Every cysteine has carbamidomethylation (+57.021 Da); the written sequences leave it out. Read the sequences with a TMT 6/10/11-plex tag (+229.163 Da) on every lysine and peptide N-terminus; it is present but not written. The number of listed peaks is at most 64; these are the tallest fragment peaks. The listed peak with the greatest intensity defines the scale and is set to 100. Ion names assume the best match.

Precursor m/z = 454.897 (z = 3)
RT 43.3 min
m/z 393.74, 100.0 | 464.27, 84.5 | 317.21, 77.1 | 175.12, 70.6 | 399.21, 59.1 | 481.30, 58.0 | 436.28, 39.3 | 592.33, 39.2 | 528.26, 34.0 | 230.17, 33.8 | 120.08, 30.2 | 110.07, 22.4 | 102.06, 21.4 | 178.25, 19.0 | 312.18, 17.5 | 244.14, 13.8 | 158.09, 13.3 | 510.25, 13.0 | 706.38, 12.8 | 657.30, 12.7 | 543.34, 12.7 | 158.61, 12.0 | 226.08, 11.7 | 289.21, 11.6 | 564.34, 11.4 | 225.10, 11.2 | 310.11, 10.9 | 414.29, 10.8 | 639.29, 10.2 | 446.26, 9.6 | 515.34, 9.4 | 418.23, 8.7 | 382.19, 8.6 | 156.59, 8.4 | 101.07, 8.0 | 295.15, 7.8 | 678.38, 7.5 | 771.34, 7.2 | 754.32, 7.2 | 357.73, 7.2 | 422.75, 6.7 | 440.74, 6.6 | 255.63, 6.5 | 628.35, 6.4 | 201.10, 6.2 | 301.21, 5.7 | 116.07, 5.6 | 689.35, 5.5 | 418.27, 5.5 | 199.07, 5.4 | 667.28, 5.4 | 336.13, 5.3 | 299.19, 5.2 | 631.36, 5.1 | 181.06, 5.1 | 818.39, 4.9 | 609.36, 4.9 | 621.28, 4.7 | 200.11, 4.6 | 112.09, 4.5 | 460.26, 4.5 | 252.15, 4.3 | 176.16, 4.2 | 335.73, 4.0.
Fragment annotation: 175.12 [y1+] | 312.18 [y2+] | 156.59 [y2++] | 399.21 [y3+] | 200.11 [y3++] | 528.26 [y4+] | 657.30 [y5+] | 771.34 [y6+] | 317.21 [b1+] | 464.27 [b2+] | 592.33 [b3+] | 706.38 [b4+] | 158.09 [y1-NH3+] | 295.15 [y2-NH3+] | 382.19 [y3-NH3+] | 510.25 [y4-H2O+] | 255.63 [y4-H2O++] | 639.29 [y5-H2O+] | 754.32 [y6-NH3+] | 446.26 [b2-H2O+] | 689.35 [b4-NH3+] | 818.39 [b5-NH3+] | 289.21 [a1+] | 436.28 [a2+] | 564.34 [a3+] | 678.38 [a4+] | 225.10 [int(SH)] | 101.07 [imm. Q] | 102.06 [imm. E] | 110.07 [imm. H] | 112.09 [imm. R-NH3] | 120.08 [imm. F] | 230.17 [whole tag]
Candidates, best first: {"SFQNEESHR": "99%"}
Mods: only the fixed ones; Intensity explained: 66%; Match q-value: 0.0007; Observed mass: 1361.669 Da; Termini: one end was not made by the enzyme

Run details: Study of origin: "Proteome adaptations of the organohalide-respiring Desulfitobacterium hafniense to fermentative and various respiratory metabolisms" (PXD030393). Origin (species): Desulfitobacterium hafniense DCB-2. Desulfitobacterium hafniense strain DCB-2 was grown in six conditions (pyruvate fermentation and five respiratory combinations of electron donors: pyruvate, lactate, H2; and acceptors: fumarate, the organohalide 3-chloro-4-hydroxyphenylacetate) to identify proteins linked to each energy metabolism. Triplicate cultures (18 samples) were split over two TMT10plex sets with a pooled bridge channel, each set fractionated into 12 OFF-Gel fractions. The sample: strain: DCB-2; material: cells; extract: OFF-Gel peptide fraction; fraction: 06. Protease for the digest: trypsin. Run on Orbitrap Fusion Lumos, fragmented with HCD.